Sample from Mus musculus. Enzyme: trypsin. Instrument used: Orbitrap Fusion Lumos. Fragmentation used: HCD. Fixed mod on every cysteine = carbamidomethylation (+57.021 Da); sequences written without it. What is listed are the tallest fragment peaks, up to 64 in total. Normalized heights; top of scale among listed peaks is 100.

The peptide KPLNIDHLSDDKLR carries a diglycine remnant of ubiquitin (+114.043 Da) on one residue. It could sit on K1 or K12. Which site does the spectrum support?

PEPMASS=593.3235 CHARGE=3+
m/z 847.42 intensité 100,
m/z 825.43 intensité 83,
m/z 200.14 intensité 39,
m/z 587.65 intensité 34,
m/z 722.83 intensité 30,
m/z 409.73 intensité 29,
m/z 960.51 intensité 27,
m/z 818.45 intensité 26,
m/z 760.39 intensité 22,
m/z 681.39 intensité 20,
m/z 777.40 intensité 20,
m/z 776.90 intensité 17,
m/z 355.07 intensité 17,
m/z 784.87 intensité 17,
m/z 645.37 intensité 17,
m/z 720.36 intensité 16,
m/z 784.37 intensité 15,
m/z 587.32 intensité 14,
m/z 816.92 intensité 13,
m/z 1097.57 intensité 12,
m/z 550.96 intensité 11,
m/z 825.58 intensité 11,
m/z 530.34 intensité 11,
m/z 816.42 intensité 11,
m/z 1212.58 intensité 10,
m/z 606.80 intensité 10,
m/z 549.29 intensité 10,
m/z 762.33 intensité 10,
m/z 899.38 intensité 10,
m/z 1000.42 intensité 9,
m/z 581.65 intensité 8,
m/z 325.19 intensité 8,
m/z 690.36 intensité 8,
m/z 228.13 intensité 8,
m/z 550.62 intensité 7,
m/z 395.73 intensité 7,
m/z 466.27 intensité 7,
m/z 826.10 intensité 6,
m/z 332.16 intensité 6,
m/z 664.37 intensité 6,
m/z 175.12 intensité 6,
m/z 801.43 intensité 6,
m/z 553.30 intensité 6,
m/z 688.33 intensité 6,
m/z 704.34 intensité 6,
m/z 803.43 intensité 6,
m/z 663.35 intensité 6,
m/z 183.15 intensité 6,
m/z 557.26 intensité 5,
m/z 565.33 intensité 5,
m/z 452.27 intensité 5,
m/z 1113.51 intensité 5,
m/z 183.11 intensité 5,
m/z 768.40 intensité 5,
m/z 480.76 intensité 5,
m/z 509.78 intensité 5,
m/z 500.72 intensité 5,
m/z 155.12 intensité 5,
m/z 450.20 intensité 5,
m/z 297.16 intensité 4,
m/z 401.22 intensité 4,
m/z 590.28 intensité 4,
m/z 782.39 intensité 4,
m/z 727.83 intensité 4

Result: site K12, KPLNIDHLSDDK[+114.0429]LR. Judged by b7^2 at 409.73, y13^2 at 825.43 and y6 at 847.42, the fit is to K12 and not to K1.

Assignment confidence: confident
Matched peaks:
* 847.42 = y6
* 825.43 = y13^2
* 200.14 = int. LN-CO
* 587.65 = parent-NH3^3
* 409.73 = b7^2
* 960.51 = y7
* 818.45 = b7
* 760.39 = y5
* 681.39 = b6
* 777.40 = y12^2 iso1
* 776.90 = y12^2
* 645.37 = y4
* 720.36 = y11^2
* 587.32 = parent-H2O^3
* 816.92 = y13-NH3^2
* 1097.57 = y8
* 550.96 = y13^3 iso1
* 530.34 = y3
* 816.42 = y13-H2O^2
* 606.80 = y9^2
* 549.29 = y8^2
* 325.19 = int. PLN
* 690.36 = int. PLNIDH
* 228.13 = int. LN
* 550.62 = y13^3
* 466.27 = b8^2
* 664.37 = b6-NH3
* 175.12 = y1
* 801.43 = b7-NH3
* 553.30 = int. PLNID
* 663.35 = y10^2
* 768.40 = y12-NH3^2
* 480.76 = y7^2
* 509.78 = b9^2
* 401.22 = b7-NH3^2